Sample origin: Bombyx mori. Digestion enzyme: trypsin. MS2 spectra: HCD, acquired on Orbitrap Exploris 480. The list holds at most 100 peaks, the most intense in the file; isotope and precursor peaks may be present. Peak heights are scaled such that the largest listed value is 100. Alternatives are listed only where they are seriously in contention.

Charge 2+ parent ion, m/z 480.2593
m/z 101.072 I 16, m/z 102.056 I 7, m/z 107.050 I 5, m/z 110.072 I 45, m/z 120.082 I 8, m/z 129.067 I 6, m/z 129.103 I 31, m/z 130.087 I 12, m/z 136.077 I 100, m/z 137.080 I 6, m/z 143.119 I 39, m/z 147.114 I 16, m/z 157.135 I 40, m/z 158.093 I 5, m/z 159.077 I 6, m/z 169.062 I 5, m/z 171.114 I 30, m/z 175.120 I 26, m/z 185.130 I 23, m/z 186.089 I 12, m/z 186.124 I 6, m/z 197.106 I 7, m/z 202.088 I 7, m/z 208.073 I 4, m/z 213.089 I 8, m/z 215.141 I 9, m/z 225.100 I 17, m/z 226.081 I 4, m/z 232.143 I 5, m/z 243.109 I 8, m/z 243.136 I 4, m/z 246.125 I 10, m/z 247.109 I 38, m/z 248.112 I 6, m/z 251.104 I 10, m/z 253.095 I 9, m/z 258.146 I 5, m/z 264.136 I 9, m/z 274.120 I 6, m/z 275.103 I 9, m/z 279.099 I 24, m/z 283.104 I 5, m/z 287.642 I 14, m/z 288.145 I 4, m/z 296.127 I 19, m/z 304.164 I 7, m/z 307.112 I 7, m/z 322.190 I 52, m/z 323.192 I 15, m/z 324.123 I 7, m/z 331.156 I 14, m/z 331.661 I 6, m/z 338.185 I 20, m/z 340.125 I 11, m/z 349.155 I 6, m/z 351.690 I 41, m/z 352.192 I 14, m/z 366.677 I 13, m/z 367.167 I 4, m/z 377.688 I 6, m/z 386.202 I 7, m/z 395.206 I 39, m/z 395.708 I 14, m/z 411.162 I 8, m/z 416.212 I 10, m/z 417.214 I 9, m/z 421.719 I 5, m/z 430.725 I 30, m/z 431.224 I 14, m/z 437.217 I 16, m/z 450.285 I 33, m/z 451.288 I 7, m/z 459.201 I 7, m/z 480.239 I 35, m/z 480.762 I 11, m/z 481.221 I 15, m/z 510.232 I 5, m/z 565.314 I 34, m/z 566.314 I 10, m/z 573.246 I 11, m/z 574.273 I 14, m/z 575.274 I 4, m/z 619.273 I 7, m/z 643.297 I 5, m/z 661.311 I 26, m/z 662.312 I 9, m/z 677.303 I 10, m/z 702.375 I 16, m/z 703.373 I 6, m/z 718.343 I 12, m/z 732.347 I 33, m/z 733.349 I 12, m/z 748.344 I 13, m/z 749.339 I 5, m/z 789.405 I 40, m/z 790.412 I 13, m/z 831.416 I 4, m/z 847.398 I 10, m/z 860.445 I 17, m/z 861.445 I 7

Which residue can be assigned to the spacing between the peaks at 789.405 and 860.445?
A gap of 71.040 fits alanine (A), residue mass 71.037.

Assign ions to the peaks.
m/z 110.072: Imm-H
m/z 120.082: Imm-F
m/z 129.103: y1-H2O+
m/z 130.087: y1-NH3+
m/z 143.119: a2+
m/z 147.114: y1+
m/z 171.114: b2+
m/z 258.146: b3+
m/z 340.125: internal-SHD
m/z 351.690: y5++
m/z 352.192: y5++ isotope
m/z 386.202: y6-H2O++
m/z 395.206: b4+
m/z 411.162: internal-ASHD
m/z 421.719: y7-H2O++
m/z 430.725: y7++
m/z 431.224: y7++ isotope
m/z 450.285: y3+
m/z 451.288: y3+ isotope
m/z 510.232: b5+
m/z 565.314: y4+
m/z 566.314: y4+ isotope
m/z 702.375: y5+
m/z 703.373: y5+ isotope
m/z 789.405: y6+
m/z 790.412: y6+ isotope
m/z 860.445: y7+
m/z 861.445: y7+ isotope

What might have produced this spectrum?
VASHDFRK
Reliability: 99%
Other possibilities: -

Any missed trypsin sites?
1 (after R7).